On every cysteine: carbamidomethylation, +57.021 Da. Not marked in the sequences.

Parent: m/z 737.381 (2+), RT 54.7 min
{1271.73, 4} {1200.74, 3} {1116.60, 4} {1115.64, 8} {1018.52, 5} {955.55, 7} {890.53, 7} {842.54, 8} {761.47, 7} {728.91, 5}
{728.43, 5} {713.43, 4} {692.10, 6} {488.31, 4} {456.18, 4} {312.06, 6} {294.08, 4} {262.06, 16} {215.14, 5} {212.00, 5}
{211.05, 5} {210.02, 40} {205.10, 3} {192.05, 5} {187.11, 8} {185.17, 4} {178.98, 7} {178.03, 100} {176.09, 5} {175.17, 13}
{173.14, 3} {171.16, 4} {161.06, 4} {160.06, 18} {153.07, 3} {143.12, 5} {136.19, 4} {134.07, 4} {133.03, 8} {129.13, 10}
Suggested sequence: unknown

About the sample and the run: Protein digestion was performed with trypsin. Acquired with HCD fragmentation. The fragment scans are low resolution (about ±0.5 m/z).